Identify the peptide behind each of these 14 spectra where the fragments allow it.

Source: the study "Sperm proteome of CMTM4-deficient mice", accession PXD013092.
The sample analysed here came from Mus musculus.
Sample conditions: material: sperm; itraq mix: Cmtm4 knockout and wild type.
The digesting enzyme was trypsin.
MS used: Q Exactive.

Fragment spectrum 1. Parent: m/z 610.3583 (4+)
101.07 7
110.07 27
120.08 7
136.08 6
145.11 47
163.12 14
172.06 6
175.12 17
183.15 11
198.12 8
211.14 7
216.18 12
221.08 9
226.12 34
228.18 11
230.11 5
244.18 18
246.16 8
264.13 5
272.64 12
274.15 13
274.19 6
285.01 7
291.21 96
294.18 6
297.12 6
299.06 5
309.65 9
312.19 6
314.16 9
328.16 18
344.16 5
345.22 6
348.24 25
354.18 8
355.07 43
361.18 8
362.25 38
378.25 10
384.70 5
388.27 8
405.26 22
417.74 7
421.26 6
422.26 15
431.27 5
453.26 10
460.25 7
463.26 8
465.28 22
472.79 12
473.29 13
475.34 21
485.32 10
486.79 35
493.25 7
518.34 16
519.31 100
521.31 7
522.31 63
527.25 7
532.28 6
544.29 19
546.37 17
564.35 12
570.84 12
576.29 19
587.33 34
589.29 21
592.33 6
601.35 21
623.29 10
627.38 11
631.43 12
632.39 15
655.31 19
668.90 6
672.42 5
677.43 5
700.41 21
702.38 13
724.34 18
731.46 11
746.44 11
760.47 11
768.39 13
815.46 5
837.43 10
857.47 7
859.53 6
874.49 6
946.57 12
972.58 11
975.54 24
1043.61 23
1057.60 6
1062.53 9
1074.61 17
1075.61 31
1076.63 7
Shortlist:
1. [+144.1021]-LK[+144.1021]EQGQAPITPQQGQALAK[+144.1021] (confidence 99%)
Protein's organism: Mus musculus; Observed mass: 2437.404 Da
Peaks accounted for:
  291.21 y1
  362.25 y2
  475.34 y3
  546.37 y4
  731.46 y6
  972.58 b6
  486.79 b6(2+)
  1043.61 b7
  522.31 b7(2+)
  570.84 b8(2+)
  627.38 b9(2+)
  1074.61 b18(2+)
  274.19 y1-NH3
  345.22 y2-NH3
  668.90 b10-H2O(2+)
  874.49 b14-NH3(2+)
  294.18 int(PIT-H2O)
  312.19 int(PIT)
  354.18 int(PQQ)
  587.33 int(K[+144.1021]EQG)
  101.07 immonium Q
  145.11 cleaved tag

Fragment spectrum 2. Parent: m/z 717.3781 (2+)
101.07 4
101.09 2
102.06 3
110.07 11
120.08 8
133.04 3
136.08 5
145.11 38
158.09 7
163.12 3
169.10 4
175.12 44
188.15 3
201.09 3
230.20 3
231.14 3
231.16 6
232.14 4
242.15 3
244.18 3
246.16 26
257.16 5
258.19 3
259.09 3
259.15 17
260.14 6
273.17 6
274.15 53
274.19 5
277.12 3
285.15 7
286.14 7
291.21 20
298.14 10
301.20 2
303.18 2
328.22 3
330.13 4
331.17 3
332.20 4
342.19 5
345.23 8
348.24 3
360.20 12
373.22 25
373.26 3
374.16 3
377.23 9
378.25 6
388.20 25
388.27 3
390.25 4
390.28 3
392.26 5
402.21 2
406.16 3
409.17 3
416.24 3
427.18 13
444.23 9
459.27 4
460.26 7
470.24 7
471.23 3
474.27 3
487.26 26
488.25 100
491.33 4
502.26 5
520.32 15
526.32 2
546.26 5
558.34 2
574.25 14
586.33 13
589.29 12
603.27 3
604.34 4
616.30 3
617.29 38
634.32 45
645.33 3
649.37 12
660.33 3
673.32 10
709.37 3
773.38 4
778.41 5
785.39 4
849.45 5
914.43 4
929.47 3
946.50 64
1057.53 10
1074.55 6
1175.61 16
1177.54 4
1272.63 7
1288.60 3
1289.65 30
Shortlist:
1. [+144.1021]-NTQPAEEFVVR (confidence 99%)
Protein's organism: Mus musculus; Observed mass: 1432.742 Da
Peaks accounted for:
  175.12 y1
  274.19 y2
  373.26 y3
  520.32 y4
  649.37 y5
  778.41 y6
  849.45 y7
  946.50 y8
  1074.55 y9
  1175.61 y10
  259.15 b1
  360.20 b2
  785.39 b6
  914.43 b7
  158.09 y1-NH3
  257.16 y2-NH3
  929.47 y8-NH3
  1057.53 y9-NH3
  342.19 b2-H2O
  470.24 b3-H2O
  471.23 b3-NH3
  231.16 a1
  332.20 a2
  460.26 a3
  298.14 int(PAE)
  330.13 int(AEE)
  406.16 int(EEF)
  427.18 int(PAEE)
  574.25 int(PAEEF)
  673.32 int(PAEEFV)
  101.07 immonium Q
  102.06 immonium E
  120.08 immonium F
  145.11 cleaved tag

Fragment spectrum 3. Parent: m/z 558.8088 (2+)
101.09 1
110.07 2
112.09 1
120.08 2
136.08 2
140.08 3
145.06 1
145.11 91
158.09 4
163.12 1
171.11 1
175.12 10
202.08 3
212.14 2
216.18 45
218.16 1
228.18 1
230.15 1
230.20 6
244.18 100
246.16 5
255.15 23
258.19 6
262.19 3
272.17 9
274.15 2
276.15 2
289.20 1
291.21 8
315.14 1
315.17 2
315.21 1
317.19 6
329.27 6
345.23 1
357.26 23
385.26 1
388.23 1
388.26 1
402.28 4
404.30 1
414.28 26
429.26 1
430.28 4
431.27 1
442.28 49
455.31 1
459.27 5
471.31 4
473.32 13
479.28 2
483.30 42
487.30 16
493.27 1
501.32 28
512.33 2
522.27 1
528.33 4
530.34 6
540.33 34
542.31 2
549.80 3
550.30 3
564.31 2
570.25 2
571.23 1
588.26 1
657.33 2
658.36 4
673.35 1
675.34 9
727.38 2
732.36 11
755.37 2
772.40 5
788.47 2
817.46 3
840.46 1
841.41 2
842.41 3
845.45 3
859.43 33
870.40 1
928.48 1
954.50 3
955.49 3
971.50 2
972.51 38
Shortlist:
1. [+144.1021]-LSNTDGLPR (confidence 99%)
Protein's organism: Mus musculus; Observed mass: 1115.603 Da
Peaks accounted for:
  175.12 y1
  272.17 y2
  385.26 y3
  442.28 y4
  658.36 y6
  772.40 y7
  859.43 y8
  258.19 b1
  345.23 b2
  459.27 b3
  675.34 b5
  732.36 b6
  845.45 b7
  158.09 y1-NH3
  255.15 y2-NH3
  755.37 y7-NH3
  542.31 b4-H2O
  657.33 b5-H2O
  230.20 a1
  431.27 a3
  817.46 a7
  549.80 parent-H2O(2+)
  550.30 parent-NH3(2+)
  112.09 immonium R-NH3
  145.11 cleaved tag

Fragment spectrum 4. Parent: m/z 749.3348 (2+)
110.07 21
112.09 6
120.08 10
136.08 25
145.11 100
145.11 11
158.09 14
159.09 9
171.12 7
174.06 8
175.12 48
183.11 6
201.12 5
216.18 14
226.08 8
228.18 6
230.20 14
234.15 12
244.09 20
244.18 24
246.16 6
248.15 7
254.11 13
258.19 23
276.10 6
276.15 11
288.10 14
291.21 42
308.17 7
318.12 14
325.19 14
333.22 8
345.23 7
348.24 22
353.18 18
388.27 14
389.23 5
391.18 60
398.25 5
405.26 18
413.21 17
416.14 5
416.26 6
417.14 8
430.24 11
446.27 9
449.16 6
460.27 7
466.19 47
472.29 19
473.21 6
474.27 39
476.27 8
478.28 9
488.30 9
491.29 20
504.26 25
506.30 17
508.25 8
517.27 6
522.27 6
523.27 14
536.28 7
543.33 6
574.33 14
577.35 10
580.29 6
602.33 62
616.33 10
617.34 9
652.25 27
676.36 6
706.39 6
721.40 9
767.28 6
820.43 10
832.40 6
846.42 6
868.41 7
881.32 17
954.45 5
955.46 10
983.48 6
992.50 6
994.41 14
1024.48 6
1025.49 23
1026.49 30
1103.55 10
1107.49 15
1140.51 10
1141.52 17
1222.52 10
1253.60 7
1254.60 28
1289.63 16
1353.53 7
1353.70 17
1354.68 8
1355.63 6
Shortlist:
1. [+144.1021]-MDLLNDADMC[+57.0215]R (confidence 99%)
Protein's organism: Mus musculus; Observed mass: 1496.655 Da
Peaks accounted for:
  175.12 y1
  466.19 y3
  652.25 y5
  767.28 y6
  881.32 y7
  994.41 y8
  1107.49 y9
  1222.52 y10
  276.15 b1
  391.18 b2
  504.26 b3
  617.34 b4
  846.42 b6
  158.09 y1-NH3
  318.12 y2-NH3
  449.16 y3-NH3
  248.15 a1
  476.27 a3
  416.14 int(NDAD)
  112.09 immonium R-NH3
  145.11 cleaved tag

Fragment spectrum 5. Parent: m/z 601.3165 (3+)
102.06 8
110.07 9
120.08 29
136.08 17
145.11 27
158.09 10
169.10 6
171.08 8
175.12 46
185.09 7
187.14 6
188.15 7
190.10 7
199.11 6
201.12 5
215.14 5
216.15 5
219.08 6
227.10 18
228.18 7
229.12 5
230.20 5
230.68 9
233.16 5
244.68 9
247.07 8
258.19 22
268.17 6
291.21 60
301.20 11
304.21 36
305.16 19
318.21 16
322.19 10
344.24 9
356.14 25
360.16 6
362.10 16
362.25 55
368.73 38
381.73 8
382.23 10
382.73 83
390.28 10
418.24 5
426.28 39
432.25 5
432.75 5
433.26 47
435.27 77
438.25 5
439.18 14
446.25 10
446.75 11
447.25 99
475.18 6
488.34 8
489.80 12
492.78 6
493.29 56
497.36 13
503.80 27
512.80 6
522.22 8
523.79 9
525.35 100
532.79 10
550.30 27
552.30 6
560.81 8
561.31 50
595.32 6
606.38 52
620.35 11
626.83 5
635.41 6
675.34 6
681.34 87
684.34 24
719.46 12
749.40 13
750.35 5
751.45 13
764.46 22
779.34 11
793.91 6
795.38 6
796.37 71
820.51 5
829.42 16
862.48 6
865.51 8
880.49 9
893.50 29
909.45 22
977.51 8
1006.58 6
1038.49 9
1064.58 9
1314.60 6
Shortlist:
1. [+144.1021]-FM[+15.9949]WGNLTLASTEK[+144.1021] (confidence 30%)
Observed mass: 1800.928 Da
Peaks accounted for:
  291.21 y1
  893.50 y7
  447.25 y7(2+)
  1006.58 y8
  503.80 y8(2+)
  560.81 y9(2+)
  796.37 b5
  909.45 b6
  438.25 y7-H2O(2+)
  552.30 y9-NH3(2+)
  779.34 b5-NH3
  595.32 parent-H2O(3+)
  102.06 immonium E
  120.08 immonium F
  145.11 cleaved tag

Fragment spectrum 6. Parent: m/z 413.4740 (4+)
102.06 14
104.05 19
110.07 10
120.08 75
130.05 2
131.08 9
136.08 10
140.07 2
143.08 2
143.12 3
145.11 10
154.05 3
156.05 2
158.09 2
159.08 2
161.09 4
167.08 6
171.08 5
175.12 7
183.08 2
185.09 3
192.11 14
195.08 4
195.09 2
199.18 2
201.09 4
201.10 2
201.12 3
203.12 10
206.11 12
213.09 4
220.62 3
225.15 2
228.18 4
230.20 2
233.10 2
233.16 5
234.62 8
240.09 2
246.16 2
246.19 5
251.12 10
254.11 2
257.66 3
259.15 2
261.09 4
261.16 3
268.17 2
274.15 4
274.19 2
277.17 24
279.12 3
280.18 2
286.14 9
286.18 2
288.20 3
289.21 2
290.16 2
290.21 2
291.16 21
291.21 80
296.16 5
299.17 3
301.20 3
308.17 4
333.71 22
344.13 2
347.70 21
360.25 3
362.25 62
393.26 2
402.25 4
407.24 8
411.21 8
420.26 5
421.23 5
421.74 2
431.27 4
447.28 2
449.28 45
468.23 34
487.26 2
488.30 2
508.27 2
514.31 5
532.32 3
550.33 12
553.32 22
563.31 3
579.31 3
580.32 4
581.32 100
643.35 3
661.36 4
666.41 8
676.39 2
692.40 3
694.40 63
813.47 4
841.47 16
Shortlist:
1. [+144.1021]-EHGLIFMETSAK[+144.1021] (confidence 99%)
Observed mass: 1649.867 Da
Peaks accounted for:
  291.21 y1
  362.25 y2
  449.28 y3
  225.15 y3(2+)
  550.33 y4
  274.15 b1
  411.21 b2
  206.11 b2(2+)
  468.23 b3
  234.62 b3(2+)
  581.32 b4
  291.16 b4(2+)
  694.40 b5
  347.70 b5(2+)
  841.47 b6
  274.19 y1-NH3
  431.27 y3-H2O
  532.32 y4-H2O
  661.36 y5-H2O
  563.31 b4-H2O
  676.39 b5-H2O
  246.16 a1
  553.32 a4
  666.41 a5
  813.47 a6
  131.08 int(SA-CO)
  159.08 int(SA)
  195.09 int(HG)
  233.10 int(ME-CO)
  233.16 int(IF-CO)
  251.12 int(FM-CO)
  261.09 int(ME)
  261.16 int(IF)
  279.12 int(FM)
  308.17 int(HGL)
  102.06 immonium E
  104.05 immonium M
  110.07 immonium H
  120.08 immonium F
  145.11 cleaved tag

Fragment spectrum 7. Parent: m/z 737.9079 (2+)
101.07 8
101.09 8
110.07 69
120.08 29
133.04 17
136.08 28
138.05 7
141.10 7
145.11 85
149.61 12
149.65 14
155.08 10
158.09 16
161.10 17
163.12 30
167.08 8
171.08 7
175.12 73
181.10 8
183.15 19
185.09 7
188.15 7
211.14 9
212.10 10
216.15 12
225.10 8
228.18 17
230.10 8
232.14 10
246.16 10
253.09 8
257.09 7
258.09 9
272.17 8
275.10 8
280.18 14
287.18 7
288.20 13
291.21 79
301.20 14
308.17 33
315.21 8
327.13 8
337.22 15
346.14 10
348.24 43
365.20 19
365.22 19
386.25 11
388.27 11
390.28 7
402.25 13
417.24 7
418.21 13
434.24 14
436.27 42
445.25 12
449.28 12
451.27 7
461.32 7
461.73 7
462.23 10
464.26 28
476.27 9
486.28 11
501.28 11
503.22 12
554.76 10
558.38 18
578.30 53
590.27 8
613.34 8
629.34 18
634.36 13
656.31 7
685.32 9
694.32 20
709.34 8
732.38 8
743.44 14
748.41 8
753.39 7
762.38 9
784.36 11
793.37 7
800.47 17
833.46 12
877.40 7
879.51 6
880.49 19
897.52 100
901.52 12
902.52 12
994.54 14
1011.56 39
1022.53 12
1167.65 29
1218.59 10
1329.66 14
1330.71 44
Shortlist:
1. [+144.1021]-YGVNPGPIVGTTR (confidence 99%)
Protein's organism: Mus musculus; Observed mass: 1473.801 Da
Peaks accounted for:
  175.12 y1
  434.24 y4
  743.44 y7
  800.47 y8
  897.52 y9
  1011.56 y10
  1167.65 y12
  308.17 b1
  365.20 b2
  464.26 b3
  578.30 b4
  732.38 b6
  158.09 y1-NH3
  879.51 y9-H2O
  880.49 y9-NH3
  994.54 y10-NH3
  280.18 a1
  436.27 a3
  365.22 int(PGPI)
  136.08 immonium Y
  145.11 cleaved tag

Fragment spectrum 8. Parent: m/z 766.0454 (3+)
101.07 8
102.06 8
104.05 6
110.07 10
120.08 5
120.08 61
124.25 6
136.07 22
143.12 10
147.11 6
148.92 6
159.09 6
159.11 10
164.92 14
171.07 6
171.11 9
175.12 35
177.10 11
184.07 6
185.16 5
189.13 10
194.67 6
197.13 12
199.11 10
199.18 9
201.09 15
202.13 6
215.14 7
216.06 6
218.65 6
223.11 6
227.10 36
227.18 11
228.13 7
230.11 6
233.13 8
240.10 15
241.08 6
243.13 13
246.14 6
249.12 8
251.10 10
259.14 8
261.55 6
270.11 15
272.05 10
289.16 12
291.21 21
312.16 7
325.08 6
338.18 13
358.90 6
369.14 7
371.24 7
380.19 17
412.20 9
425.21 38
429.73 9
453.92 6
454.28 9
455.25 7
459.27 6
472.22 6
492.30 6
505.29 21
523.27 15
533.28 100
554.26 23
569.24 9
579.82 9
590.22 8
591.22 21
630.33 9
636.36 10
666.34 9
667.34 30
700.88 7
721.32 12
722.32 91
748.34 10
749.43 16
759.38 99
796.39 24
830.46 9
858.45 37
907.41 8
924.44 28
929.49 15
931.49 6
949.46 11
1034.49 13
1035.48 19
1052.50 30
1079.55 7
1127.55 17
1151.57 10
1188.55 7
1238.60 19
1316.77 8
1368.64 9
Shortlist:
1. [+144.1021]-GSPFPEVAESVQQELESYR (confidence 99%)
Protein's organism: Mus musculus; Observed mass: 2295.114 Da
Peaks accounted for:
  175.12 y1
  338.18 y2
  425.21 y3
  554.26 y4
  667.34 y5
  796.39 y6
  924.44 y7
  1052.50 y8
  1151.57 y9
  1238.60 y10
  202.13 b1
  289.16 b2
  533.28 b4
  630.33 b5
  759.38 b6
  858.45 b7
  929.49 b8
  907.41 y7-NH3
  1034.49 y8-H2O
  1035.48 y8-NH3
  1127.55 b10-H2O
  505.29 a4
  143.12 int(VA-CO)
  171.11 int(VA)
  199.11 int(PE-CO)
  201.09 int(AE)
  215.14 int(EL-CO)
  223.11 int(SY-CO)
  227.10 int(PE)
  228.13 int(VQ)
  243.13 int(EL)
  251.10 int(SY)
  101.07 immonium Q
  102.06 immonium E
  120.08 immonium F
  136.07 immonium Y

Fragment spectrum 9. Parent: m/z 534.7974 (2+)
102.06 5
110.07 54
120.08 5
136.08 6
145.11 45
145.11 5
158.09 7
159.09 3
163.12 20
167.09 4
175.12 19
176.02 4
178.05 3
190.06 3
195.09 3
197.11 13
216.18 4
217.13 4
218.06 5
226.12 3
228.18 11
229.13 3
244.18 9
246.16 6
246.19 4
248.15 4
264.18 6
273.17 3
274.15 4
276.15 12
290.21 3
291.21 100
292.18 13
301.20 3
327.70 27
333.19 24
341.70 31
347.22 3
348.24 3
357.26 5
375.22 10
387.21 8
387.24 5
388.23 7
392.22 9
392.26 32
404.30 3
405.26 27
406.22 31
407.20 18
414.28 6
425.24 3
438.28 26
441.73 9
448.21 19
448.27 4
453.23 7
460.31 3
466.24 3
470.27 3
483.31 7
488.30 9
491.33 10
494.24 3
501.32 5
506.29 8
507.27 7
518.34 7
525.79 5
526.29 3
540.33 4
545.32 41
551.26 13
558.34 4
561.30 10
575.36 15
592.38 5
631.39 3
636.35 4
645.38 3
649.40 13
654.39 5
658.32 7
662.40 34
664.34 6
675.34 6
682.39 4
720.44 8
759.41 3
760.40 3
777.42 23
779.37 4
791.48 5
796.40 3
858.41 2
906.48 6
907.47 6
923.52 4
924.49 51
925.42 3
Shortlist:
1. [+144.1021]-FDSGLNK[+144.1021] (confidence 99%)
Protein's organism: Mus musculus; Observed mass: 1067.580 Da
Peaks accounted for:
  291.21 y1
  405.26 y2
  518.34 y3
  575.36 y4
  662.40 y5
  777.42 y6
  292.18 b1
  407.20 b2
  494.24 b3
  551.26 b4
  664.34 b5
  388.23 y2-NH3
  501.32 y3-NH3
  558.34 y4-NH3
  645.38 y5-NH3
  759.41 y6-H2O
  760.40 y6-NH3
  264.18 a1
  466.24 a3
  636.35 a5
  525.79 parent-H2O(2+)
  526.29 parent-NH3(2+)
  120.08 immonium F
  145.11 cleaved tag

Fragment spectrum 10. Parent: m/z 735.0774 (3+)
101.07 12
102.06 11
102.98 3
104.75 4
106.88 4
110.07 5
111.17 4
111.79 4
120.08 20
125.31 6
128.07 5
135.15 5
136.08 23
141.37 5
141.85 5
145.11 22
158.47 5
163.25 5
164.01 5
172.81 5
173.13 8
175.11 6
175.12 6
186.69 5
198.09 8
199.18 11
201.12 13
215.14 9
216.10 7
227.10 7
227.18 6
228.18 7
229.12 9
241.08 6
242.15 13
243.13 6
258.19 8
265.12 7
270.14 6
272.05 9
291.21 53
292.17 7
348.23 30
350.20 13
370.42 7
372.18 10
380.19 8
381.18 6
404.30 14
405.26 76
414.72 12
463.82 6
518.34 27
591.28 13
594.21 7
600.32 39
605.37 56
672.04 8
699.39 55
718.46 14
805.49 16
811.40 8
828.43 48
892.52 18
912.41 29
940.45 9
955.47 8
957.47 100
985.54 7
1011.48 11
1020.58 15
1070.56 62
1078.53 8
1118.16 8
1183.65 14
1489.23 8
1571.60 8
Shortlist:
1. [+144.1021]-LNNNVEELLQSSLSLGGK[+144.1021] (confidence 99%)
Protein's organism: Mus musculus; Observed mass: 2202.210 Da
Peaks accounted for:
  291.21 y1
  348.23 y2
  405.26 y3
  518.34 y4
  605.37 y5
  718.46 y6
  805.49 y7
  892.52 y8
  1020.58 y9
  258.19 b1
  600.32 b4
  699.39 b5
  828.43 b6
  957.47 b7
  1070.56 b8
  1183.65 b9
  811.40 b6-NH3
  940.45 b7-NH3
  173.13 int(SL-CO)
  198.09 int(QS-H2O)
  199.18 int(LL-CO)
  201.12 int(SL)
  215.14 int(EL-CO)
  216.10 int(QS)
  227.18 int(LL)
  229.12 int(VE)
  242.15 int(LQ)
  243.13 int(EL)
  372.18 int(EEL)
  101.07 immonium Q
  102.06 immonium E
  145.11 cleaved tag

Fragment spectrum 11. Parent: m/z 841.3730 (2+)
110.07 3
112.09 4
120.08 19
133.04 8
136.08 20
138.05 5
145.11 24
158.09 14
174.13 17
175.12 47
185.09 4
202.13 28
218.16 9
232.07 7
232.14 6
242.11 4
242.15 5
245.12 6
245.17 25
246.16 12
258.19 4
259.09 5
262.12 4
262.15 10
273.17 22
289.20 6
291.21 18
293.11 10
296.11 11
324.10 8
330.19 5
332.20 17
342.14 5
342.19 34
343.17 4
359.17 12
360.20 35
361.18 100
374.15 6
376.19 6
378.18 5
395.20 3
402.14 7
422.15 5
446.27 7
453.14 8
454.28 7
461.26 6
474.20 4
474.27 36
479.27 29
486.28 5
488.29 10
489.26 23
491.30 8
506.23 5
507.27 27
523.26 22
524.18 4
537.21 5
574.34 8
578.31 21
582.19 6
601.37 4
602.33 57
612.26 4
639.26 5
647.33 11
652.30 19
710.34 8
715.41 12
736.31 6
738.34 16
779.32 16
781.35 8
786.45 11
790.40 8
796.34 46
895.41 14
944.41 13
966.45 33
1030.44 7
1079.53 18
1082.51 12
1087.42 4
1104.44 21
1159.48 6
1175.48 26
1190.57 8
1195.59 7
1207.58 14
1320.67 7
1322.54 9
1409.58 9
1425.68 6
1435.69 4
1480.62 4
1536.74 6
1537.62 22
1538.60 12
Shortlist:
1. [+144.1021]-GASFAC[+57.0215]YEEFNSR (confidence 99%)
Protein's organism: Mus musculus; Observed mass: 1680.731 Da
Peaks accounted for:
  175.12 y1
  262.15 y2
  376.19 y3
  523.26 y4
  652.30 y5
  781.35 y6
  944.41 y7
  1104.44 y8
  1175.48 y9
  1322.54 y10
  1409.58 y11
  1480.62 y12
  202.13 b1
  273.17 b2
  360.20 b3
  507.27 b4
  578.31 b5
  738.34 b6
  1030.44 b8
  1159.48 b9
  158.09 y1-NH3
  245.12 y2-NH3
  359.17 y3-NH3
  506.23 y4-NH3
  1087.42 y8-NH3
  342.19 b3-H2O
  489.26 b4-H2O
  174.13 a1
  245.17 a2
  332.20 a3
  479.27 a4
  710.34 a6
  232.07 int(AC[+57.0215])
  259.09 int(EE)
  262.12 int(FN)
  293.11 int(YE)
  296.11 int(C[+57.0215]Y-CO)
  324.10 int(C[+57.0215]Y)
  422.15 int(YEE)
  453.14 int(C[+57.0215]YE)
  524.18 int(AC[+57.0215]YE)
  582.19 int(C[+57.0215]YEE)
  112.09 immonium R-NH3
  120.08 immonium F
  133.04 immonium C(cam)
  136.08 immonium Y
  145.11 cleaved tag

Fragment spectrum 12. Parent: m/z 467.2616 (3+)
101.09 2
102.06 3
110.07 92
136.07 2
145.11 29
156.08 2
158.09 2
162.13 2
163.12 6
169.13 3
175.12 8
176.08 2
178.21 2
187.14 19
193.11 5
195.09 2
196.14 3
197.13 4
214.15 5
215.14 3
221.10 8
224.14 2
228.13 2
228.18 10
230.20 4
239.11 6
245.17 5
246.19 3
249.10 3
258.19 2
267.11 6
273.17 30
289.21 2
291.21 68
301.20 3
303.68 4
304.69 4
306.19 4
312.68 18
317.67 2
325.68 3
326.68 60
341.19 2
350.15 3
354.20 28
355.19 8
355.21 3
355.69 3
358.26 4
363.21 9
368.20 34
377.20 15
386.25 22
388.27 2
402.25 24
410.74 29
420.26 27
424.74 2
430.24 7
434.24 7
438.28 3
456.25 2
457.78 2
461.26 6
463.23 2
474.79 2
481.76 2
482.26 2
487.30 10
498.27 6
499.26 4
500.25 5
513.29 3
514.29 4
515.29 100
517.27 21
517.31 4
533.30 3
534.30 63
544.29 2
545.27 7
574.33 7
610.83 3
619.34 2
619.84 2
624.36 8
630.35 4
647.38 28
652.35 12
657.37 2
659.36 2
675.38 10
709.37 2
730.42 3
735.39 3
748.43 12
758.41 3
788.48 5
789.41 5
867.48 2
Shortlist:
1. [+144.1021]-QIEHTLNEK[+144.1021] (confidence 99%)
Observed mass: 1398.763 Da
Peaks accounted for:
  291.21 y1
  420.26 y2
  534.30 y3
  647.38 y4
  748.43 y5
  273.17 b1
  386.25 b2
  515.29 b3
  652.35 b4
  326.68 b4(2+)
  377.20 b5(2+)
  402.25 y2-H2O
  517.27 y3-NH3
  630.35 y4-NH3
  730.42 y5-H2O
  867.48 y6-H2O
  434.24 y6-H2O(2+)
  498.27 b3-NH3
  317.67 b4-H2O(2+)
  735.39 b5-H2O
  368.20 b5-H2O(2+)
  424.74 b6-H2O(2+)
  481.76 b7-H2O(2+)
  482.26 b7-NH3(2+)
  245.17 a1
  358.26 a2
  487.30 a3
  624.36 a4
  461.26 parent-H2O(3+)
  187.14 int(TL-CO)
  197.13 int(TL-H2O)
  215.14 int(TL)
  221.10 int(HT-H2O)
  228.13 int(LN)
  239.11 int(HT)
  249.10 int(EH-H2O)
  267.11 int(EH)
  102.06 immonium E
  110.07 immonium H
  145.11 cleaved tag

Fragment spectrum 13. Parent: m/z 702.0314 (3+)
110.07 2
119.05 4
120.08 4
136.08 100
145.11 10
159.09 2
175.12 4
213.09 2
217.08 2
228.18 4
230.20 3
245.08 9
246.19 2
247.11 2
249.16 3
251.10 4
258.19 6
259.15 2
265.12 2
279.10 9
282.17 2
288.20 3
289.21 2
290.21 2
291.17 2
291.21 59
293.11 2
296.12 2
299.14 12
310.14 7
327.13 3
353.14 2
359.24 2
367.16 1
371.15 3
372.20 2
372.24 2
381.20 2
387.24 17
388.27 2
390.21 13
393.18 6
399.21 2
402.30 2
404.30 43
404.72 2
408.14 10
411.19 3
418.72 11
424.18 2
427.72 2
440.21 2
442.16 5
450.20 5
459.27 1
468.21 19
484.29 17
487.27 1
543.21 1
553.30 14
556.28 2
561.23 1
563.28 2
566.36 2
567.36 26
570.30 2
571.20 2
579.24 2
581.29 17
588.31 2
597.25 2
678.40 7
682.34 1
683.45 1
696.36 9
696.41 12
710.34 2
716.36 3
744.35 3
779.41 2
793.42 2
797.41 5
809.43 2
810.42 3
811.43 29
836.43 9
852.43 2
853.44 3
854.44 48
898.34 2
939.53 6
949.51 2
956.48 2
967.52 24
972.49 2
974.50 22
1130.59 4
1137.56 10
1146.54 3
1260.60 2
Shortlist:
1. [+144.1021]-IEPPDTGLYYDEYLK[+144.1021] (confidence 99%)
Protein's organism: Mus musculus; Observed mass: 2103.072 Da
Peaks accounted for:
  291.21 y1
  404.30 y2
  567.36 y3
  696.41 y4
  811.43 y5
  974.50 y6
  1137.56 y7
  258.19 b1
  387.24 b2
  484.29 b3
  696.36 b5
  797.41 b6
  854.44 b7
  967.52 b8
  1130.59 b9
  793.42 y5-H2O
  956.48 y6-H2O
  779.41 b6-H2O
  836.43 b7-H2O
  949.51 b8-H2O
  230.20 a1
  359.24 a2
  939.53 a8
  213.09 int(PD)
  217.08 int(DT)
  245.08 int(DE)
  251.10 int(YD-CO)
  265.12 int(EY-CO)
  279.10 int(YD)
  293.11 int(EY)
  299.14 int(YY-CO)
  310.14 int(PPD)
  327.13 int(YY)
  371.15 int(PDTG)
  408.14 int(YDE)
  411.19 int(PPDT)
  440.21 int(LYY)
  442.16 int(YYD)
  468.21 int(PPDTG)
  571.20 int(YYDE)
  581.29 int(PPDTGL)
  136.08 immonium Y
  145.11 cleaved tag

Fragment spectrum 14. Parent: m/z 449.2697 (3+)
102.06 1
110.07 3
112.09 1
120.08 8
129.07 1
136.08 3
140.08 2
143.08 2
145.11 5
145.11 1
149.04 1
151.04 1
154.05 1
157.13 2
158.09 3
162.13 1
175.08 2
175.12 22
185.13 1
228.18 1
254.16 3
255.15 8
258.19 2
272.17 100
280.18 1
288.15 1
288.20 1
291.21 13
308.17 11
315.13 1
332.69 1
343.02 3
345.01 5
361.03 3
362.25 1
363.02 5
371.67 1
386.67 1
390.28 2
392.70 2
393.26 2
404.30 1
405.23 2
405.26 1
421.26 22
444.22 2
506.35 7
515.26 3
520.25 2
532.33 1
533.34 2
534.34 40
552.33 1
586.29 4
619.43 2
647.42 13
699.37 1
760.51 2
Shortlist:
1. [+144.1021]-YLLLLAAGDPR (confidence 99%)
Protein's organism: Mus musculus; Observed mass: 1344.787 Da
Peaks accounted for:
  175.12 y1
  272.17 y2
  444.22 y4
  515.26 y5
  586.29 y6
  699.37 y7
  308.17 b1
  421.26 b2
  534.34 b3
  647.42 b4
  760.51 b5
  158.09 y1-NH3
  254.16 y2-H2O
  255.15 y2-NH3
  280.18 a1
  393.26 a2
  506.35 a3
  619.43 a4
  129.07 int(AG)
  143.08 int(AA)
  157.13 int(LA-CO)
  185.13 int(LA)
  315.13 int(AAGD)
  112.09 immonium R-NH3
  136.08 immonium Y
  145.11 cleaved tag